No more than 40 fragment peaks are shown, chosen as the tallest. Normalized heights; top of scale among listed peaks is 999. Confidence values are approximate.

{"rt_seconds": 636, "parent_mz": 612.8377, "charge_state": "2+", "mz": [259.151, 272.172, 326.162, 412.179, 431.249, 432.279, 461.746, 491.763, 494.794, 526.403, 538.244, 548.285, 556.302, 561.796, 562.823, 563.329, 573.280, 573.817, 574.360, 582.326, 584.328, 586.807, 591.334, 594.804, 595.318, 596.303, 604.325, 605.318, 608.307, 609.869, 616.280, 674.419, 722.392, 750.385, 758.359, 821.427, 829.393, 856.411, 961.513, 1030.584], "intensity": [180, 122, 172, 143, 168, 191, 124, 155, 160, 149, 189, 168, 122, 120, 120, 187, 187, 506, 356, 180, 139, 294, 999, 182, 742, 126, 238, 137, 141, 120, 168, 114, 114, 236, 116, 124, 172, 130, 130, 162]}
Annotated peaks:
1030.584 → y10
584.328 → y11^2+
608.307 → b6
750.385 → b8
821.427 → b9
722.392 → a8
604.325 → prec-NH3^2+
Peptide: GHGEKVAAALTK(+43.01) (40%)
Neutral mass: 1223.661 Da

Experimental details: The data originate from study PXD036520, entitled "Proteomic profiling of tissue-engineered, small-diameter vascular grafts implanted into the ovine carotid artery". Sample source (organism): Ovis aries. Proteolytic enzyme: trypsin. Spectra were acquired on timsTOF Pro.